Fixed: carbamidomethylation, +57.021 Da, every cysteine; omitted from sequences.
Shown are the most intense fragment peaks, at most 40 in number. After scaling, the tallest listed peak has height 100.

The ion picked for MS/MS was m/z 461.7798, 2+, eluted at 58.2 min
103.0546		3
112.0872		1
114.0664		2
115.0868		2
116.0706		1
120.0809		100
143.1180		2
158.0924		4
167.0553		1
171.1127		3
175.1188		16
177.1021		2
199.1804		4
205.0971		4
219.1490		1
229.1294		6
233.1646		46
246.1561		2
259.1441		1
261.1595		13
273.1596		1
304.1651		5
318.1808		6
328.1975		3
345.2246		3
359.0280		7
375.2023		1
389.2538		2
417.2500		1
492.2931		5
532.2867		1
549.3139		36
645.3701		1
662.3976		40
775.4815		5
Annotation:
m/z 175.1188: y1 +R
m/z 246.1561: y2 +A
m/z 345.2246: y3 +V
m/z 492.2931: y4 +F
m/z 549.3139: y5 +G
m/z 662.3976: y6 +I
m/z 775.4815: y7 +L
m/z 261.1595: b2 +FL
m/z 158.0924: y1-NH3
m/z 229.1294: y2-NH3
m/z 328.1975: y3-NH3
m/z 532.2867: y5-NH3
m/z 645.3701: y6-NH3
m/z 233.1646: a2
m/z 143.1180: int IG-CO
m/z 171.1127: int IG
m/z 177.1021: int GF-CO
m/z 205.0971: int GF
m/z 304.1651: int GFV
m/z 318.1808: int IGF
m/z 375.2023: int GFVA
m/z 417.2500: int IGFV
m/z 112.0872: R-NH3 immonium
m/z 120.0809: F immonium
Possible sequences: {"FLIGFVAR": 0.99}
Molecular formula: C46H71N11O9
Monoisotopic mass: 921.5436 Da
Precursor error: +1.5 ppm
Intensity explained: 92%
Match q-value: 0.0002
Residues the ladder does not order: none

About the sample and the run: The biological material was derived from Synechococcus elongatus PCC 7942 = FACHB-805. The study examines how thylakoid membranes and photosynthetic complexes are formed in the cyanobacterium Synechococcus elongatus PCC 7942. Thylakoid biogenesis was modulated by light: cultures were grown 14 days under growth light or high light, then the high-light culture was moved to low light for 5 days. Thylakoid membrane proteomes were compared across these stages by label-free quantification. Experimental condition: strain: PCC 7942; material: isolated thylakoid membranes; genotype: wild type; medium: BG11; treatment: growth light (40 µmol photons m-2 s-1); time: 14 days. The proteins underwent trypsin digestion. Instrument | Q Exactive.